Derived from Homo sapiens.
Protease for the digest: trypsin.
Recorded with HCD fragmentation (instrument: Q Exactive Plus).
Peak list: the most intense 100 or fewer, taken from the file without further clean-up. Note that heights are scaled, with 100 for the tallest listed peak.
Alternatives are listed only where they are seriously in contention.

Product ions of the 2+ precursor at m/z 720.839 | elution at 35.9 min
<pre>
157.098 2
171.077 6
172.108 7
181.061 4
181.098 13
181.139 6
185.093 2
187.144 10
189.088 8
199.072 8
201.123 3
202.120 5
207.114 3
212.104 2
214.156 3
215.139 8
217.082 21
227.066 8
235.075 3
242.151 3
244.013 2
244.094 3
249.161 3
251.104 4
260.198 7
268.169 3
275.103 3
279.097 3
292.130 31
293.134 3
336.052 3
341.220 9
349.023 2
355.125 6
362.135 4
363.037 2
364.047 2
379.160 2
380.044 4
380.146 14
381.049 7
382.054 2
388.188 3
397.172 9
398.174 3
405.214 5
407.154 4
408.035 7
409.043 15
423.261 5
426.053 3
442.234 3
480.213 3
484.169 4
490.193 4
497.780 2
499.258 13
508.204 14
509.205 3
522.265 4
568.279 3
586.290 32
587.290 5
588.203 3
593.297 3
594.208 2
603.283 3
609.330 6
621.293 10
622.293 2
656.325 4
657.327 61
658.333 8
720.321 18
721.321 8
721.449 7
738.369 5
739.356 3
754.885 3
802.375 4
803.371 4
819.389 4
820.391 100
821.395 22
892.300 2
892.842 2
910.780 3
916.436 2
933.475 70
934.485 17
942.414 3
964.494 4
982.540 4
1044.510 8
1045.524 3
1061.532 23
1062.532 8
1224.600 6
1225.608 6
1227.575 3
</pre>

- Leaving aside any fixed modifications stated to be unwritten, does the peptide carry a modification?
  Yes, it carries a heavy SILAC label on R13.

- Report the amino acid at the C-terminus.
  Arginine (R)

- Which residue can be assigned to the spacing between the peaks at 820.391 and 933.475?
  Spacing 113.084 -> leucine or isoleucine (L/I), residue mass 113.084.

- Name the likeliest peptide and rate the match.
  TDYQLYASGSSSR(+6), probability 99%

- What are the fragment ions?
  [(181.139, "y1+"), (268.169, "y2+"), (442.234, "y4+"), (499.258, "y5+"), (586.290, "y6+"), (657.327, "y7+"), (820.391, "y8+"), (933.475, "y9+"), (1061.532, "y10+"), (1224.600, "y11+"), (217.082, "b2+"), (380.146, "b3+"), (508.204, "b4+"), (621.293, "b5+"), (942.414, "b8+"), (568.279, "y6-H2O+"), (802.375, "y8-H2O+"), (1044.510, "y10-NH3+"), (522.265, "y10-H2O++"), (199.072, "b2-H2O+"), (362.135, "b3-H2O+"), (490.193, "b4-H2O+"), (603.283, "b5-H2O+"), (189.088, "a2+"), (480.213, "a4+"), (593.297, "a5+"), (214.156, "internal-QL-CO"), (242.151, "internal-QL"), (251.104, "internal-DY-CO"), (279.097, "internal-DY"), (292.130, "internal-YQ"), (379.160, "internal-YASG"), (405.214, "internal-YQL"), (407.154, "internal-DYQ"), (293.134, "internal-YQ M+1"), (509.205, "b4+ M+1"), (587.290, "y6+ M+1"), (622.293, "b5+ M+1"), (658.333, "y7+ M+1"), (803.371, "y8-H2O+ M+1"), (821.395, "y8+ M+1"), (934.485, "y9+ M+1"), (1062.532, "y10+ M+1"), (1225.608, "y11+ M+1")]

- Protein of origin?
  TAF5-like RNA polymerase II p300/CBP-associated factor-associated factor 65 kDa subunit 5L (TAF5L, O75529), residues 205 to 217.

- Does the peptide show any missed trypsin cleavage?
  The peptide contains none.